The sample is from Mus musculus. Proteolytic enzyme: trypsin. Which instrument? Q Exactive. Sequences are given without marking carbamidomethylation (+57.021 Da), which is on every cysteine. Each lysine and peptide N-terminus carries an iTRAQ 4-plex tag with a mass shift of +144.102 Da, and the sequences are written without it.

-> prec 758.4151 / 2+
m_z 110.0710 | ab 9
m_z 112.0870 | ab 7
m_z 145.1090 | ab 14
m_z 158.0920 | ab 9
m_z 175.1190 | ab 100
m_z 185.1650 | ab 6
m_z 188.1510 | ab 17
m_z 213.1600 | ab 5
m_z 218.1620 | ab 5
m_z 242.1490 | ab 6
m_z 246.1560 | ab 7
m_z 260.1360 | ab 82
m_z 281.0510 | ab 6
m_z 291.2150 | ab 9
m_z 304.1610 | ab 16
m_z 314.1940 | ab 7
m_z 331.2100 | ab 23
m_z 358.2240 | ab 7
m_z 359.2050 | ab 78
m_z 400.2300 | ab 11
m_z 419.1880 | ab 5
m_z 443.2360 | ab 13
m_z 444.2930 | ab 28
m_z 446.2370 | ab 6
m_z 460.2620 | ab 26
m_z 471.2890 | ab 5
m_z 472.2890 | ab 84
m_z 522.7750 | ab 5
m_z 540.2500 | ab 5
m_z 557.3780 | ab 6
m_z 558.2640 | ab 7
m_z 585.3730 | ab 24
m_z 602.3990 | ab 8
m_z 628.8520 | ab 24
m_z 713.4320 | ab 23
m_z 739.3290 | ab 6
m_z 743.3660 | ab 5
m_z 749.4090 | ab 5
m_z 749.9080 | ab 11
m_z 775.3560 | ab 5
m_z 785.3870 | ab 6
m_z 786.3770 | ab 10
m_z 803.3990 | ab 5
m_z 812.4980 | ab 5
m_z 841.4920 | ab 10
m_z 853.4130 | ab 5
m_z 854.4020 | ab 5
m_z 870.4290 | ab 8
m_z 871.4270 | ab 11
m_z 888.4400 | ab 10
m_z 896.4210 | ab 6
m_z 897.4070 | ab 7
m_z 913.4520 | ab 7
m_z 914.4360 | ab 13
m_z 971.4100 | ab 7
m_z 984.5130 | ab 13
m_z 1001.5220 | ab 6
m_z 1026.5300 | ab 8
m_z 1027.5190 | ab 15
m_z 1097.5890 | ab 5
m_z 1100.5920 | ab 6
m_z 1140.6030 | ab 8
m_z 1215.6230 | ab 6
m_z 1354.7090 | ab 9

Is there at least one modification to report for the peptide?
No, nothing to report.

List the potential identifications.
DVLLQVEDERR - confident

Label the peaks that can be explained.
Imm-R-17 (112.0870) | tag ion (145.1090) | y1-17 (158.0920) | y1 (175.1190) | int VL-28 (185.1650) | int VL (213.1600) | int LQ (242.1490) | b1 (260.1360) | y2-17 (314.1940) | a2 (331.2100) | b2 (359.2050) | y3-17 (443.2360) | a3 (444.2930) | y3 (460.2620) | b3 (472.2890) | y8^2 (522.7750) | a4 (557.3780) | y4-17 (558.2640) | b4 (585.3730) | y10^2 (628.8520) | b5 (713.4320) | p-18^2 (749.4090) | p-17^2 (749.9080) | y6-18 (785.3870) | y6-17 (786.3770) | y6 (803.3990) | b6 (812.4980) | y7-18 (913.4520) | y7-17 (914.4360) | y8-18 (1026.5300) | y8-17 (1027.5190) | y9-17 (1140.6030)

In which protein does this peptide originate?
Myosin-9 (Myh9, Q8VDD5), residues 1846 to 1856.

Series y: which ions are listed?
y1, y3, y6, y8 and y10.

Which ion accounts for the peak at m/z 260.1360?
At m/z 260.1360: b1, corresponding to the first residue (D), charge 1+.

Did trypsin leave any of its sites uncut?
The chain stayed uncut after R10, which makes 1.